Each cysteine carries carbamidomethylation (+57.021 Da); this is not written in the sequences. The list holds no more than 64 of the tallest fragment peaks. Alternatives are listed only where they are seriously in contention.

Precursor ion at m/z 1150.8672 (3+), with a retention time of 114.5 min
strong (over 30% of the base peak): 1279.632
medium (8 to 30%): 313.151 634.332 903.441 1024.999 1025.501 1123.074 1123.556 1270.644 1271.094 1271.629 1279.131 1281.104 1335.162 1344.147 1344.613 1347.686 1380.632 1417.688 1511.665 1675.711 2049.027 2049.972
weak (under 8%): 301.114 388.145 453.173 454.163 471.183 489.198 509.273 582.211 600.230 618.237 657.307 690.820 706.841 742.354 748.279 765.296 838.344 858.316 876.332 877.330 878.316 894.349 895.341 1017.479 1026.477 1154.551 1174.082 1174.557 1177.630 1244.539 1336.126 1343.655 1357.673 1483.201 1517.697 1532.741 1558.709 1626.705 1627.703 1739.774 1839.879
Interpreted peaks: 634.332 y6; 903.441 y9 +PGD; 1017.479 y10 +N; 1154.551 y11 +H; 1380.632 y13 +PE; 690.820 y13²⁺; 1511.665 y14 +M; 1626.705 y15 +D; 1739.774 y16 +I; 2049.027 y19 +PLV; 1024.999 y19²⁺; 1123.074 y21²⁺ +PV; 1279.131 y24²⁺ +PNT; 1343.655 y25²⁺ +E; 301.114 b3 +DAN; 388.145 b4 +S; 489.198 b5 +T; 618.237 b6 +E; 765.296 b7 +F; 894.349 b8 +E; 1335.162 y25-NH3²⁺; 471.183 b5-H2O; 600.230 b6-H2O; 748.279 b7-NH3; 876.332 b8-H2O; 877.330 b8-NH3; 313.151 internal PNT; 509.273 internal PNTPV; 1025.501 y19²⁺ iso1; 1344.147 y25²⁺ iso1; 1627.703 y15 iso1
Peptide call: DANSTEFEPNTPVPLVIDMPEHNPGDLGGTMR (99%)
Precursor error: -2.0 ppm
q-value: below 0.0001
Precursor neutral mass: 3449.580 Da

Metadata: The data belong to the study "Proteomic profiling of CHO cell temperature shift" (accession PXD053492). The sample material stems from Cricetulus griseus. Recorded for this sample: strain: CHO-K1 (monoclonal antibody producing); material: cells; medium: SFM-II; treatment: 37 °C (no shift). For digestion, trypsin was used. Spectra were recorded on Orbitrap Eclipse using HCD fragmentation.